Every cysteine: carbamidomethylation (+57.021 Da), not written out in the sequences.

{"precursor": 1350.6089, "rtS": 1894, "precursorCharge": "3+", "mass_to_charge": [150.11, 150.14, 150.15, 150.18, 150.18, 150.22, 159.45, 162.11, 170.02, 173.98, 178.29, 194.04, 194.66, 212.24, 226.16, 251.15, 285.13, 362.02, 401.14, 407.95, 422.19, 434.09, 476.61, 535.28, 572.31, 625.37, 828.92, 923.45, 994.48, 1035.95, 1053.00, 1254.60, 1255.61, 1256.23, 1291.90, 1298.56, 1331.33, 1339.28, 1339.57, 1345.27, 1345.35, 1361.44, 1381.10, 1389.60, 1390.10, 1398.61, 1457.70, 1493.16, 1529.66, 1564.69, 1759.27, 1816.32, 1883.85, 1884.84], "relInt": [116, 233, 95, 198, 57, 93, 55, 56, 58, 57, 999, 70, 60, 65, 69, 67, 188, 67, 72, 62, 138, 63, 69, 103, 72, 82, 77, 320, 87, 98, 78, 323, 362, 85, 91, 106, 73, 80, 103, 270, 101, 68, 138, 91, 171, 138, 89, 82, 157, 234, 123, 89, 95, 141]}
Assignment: FHHISTDEVYGDLHSTDDFFTETTPYAPSSPYSASK
ID confidence: 60%
Precursor neutral mass: 4048.805 Da
Peak labels:
* 285.13 = b2
* 422.19 = b3
* 535.28 = b4
* 923.45 = y9
* 994.48 = y10
* 1254.60 = y12
* 1255.61 = y12 M+1
* 1389.60 = b24-H2O^2+
* 1390.10 = b24-H2O^2+ M+1
* 1398.61 = b24^2+

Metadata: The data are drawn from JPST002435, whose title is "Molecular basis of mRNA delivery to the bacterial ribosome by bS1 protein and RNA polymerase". The analysed material came from Escherichia coli. The sample: fraction: peptide SEC fraction 5. The proteins had been digested by trypsin. Fragmentation by HCD; spectra measured on Orbitrap Fusion Lumos.